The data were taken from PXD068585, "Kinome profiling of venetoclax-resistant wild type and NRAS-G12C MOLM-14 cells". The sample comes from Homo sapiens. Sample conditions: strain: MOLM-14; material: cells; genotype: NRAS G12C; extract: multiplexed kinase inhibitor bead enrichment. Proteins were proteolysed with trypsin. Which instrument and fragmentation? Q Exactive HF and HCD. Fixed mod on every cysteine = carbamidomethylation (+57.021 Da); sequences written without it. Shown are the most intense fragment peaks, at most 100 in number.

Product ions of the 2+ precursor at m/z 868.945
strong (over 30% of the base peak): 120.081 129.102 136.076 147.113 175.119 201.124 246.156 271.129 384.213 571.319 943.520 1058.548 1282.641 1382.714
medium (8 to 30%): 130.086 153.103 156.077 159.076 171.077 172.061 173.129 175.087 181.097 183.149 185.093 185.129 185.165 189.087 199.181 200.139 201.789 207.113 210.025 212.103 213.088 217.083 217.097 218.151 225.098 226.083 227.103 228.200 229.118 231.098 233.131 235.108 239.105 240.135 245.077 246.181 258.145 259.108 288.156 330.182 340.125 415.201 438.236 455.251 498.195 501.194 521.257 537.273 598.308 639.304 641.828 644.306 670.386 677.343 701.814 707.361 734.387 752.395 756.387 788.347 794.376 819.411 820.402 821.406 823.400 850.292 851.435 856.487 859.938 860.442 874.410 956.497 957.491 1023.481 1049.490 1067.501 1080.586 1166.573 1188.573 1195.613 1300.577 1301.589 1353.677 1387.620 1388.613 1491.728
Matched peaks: 172.06 = b1, 175.12 = y1, 246.16 = y2, 271.13 = b2, 340.13 = internal SHD, 384.21 = b3, 455.25 = b4, 571.32 = y5, 598.31 = y11++, 641.83 = y12++, 670.39 = y6, 677.34 = y13++, 794.38 = b7, 856.49 = y8, 859.94 = prec-H2O++, 860.44 = prec-H2O++ isotope, 943.52 = y9, 1049.49 = b10-H2O, 1058.55 = y10, 1067.50 = b10, 1166.57 = b11, 1195.61 = y11, 1282.64 = y12, 1353.68 = y13, 1491.73 = b14
Candidate sequences:
- [Acetyl]-EVLASHDSSVVPLDAR (highly likely)
Formula: C74H121N21O27
Calculated mass: 1735.8741 Da
Source protein: Conserved oligomeric Golgi complex subunit 6 (COG6, Q9Y2V7)
Residues: 451-466
Organism: Homo sapiens
Precursor neutral mass: 1735.875 Da
Residues whose order the peaks leave open: S9-V10, P12-D14